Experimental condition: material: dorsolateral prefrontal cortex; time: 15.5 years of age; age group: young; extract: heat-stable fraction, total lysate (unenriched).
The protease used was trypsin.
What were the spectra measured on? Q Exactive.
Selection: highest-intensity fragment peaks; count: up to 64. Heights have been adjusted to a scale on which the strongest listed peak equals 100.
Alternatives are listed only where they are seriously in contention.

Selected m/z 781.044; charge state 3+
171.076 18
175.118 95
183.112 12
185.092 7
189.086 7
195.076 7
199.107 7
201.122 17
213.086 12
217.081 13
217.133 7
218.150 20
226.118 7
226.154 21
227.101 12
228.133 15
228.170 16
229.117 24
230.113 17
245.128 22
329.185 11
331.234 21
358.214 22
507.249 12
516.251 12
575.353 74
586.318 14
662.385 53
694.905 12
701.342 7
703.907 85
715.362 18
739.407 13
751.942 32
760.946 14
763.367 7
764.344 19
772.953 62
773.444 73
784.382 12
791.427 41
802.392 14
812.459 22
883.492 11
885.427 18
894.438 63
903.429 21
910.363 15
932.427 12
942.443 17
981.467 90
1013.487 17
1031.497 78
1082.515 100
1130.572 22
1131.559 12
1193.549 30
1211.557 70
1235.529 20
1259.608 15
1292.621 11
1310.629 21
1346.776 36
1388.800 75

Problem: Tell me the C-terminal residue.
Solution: Lysine (K).

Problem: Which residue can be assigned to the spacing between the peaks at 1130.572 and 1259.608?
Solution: With a residue mass of 129.043, glutamate (E) matches the gap of 129.036.

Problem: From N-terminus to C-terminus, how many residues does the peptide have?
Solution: It contains 22 residues.

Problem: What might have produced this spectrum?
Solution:
* VKATGEESTQVETSCESPFLAK 99%

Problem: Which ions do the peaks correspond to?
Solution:
y10 1082.52
y9 981.47
b10 1031.50
y5 575.35
y11 1211.56
y8 894.44
y6 662.39
y7 791.43
y11-18 1193.55
internal VE 229.12
internal PF 245.13
b11 1130.57
internal PFL 358.21
y12 1310.63
y3 331.23
y2 218.15
b7 715.36
b9-18 885.43
internal ST-18 171.08
internal TQ 230.11
y2-17 201.12
b10-18 1013.49
b2 228.17
internal QV 228.13
b12 1259.61
b8 802.39
b6 586.32
internal ES 217.08
b10-18^2+ 507.25
b10^2+ 516.25
b8-18 784.38
y12-18 1292.62
internal PF-28 217.13
internal ST 189.09
internal SP 185.09

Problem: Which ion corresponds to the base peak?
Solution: The signal at m/z 1082.515 corresponds to y10, namely the last 10 residues (TSCESPFLAK), charge 1+.

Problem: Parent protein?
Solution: Microtubule-associated protein (MAP2, F6Y384, Macaca mulatta), residues 772 to 793; it is shared, with other genes numbering 1.

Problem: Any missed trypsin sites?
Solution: 1: after K2.